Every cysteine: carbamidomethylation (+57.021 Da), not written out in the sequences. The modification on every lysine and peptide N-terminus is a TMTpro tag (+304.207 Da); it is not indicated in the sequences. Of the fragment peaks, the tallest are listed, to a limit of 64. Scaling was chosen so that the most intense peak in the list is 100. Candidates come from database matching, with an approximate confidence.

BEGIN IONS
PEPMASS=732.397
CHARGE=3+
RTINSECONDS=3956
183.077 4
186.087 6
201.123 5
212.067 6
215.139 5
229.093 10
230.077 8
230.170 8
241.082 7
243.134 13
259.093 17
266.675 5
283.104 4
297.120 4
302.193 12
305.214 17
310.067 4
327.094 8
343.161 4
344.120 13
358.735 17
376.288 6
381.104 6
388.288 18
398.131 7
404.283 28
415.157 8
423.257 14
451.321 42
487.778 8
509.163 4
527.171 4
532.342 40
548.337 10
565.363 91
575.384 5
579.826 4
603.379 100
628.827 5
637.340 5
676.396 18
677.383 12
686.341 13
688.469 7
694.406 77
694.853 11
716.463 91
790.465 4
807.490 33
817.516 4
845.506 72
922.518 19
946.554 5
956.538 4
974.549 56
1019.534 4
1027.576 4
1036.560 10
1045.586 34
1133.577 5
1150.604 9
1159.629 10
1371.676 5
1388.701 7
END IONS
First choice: VQALEEANNDLENK - confident, 99%
Modifications: only the fixed ones | Chemical formula: C81[13C]14H157N21[15N]4O33 | Calculated monoisotopic mass: 2194.1727 Da | Cleavages seen: 13 of 13 | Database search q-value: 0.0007 | Source protein: Keratin, type I cytoskeletal 9 (KRT9, P35527) | Position in protein: 171-184
Ions assigned: b3 603.379 | y2 565.363 | b4 716.463 | y3 694.406 | b5 845.506 | b6 974.549 | y1 451.321 | b2 532.342 | b7 1045.586 | y4 807.490 | b1 404.283 | y5 922.518 | y3-H2O 676.396 | whole tag 305.214 | internal-EE 259.093 | internal-NND 344.120 | internal-LE 243.134 | y3-NH3 677.383 | b8 1159.629 | y6 1036.560 | y2-NH3 548.337 | internal-NN 229.093 | y7 1150.604 | internal-ANND 415.157 | internal-ND 230.077 | b10 1388.701 | a4 688.469 | internal-EE-H2O 241.082 | internal-AN 186.087 | a1 376.288 | b10-NH3 1371.676 | a6 946.554 | a3 575.384 | internal-LE-CO 215.139 | y7-NH3 1133.577 | a5 817.516 | internal-NDL 343.161 | y4-NH3 790.465 | y6-NH3 1019.534 | b7-H2O 1027.576 | b6-H2O 956.538

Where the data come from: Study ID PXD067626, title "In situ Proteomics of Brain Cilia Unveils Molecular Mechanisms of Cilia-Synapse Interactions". The biological source of the sample is Mus musculus. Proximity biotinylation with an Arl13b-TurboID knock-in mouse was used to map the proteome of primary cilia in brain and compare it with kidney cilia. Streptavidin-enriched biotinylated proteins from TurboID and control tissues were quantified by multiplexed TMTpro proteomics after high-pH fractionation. Sample conditions: extract: streptavidin-enriched biotinylated proteins; fraction: fraction 4. Proteins were proteolysed with trypsin. Precursor fragmentation: HCD.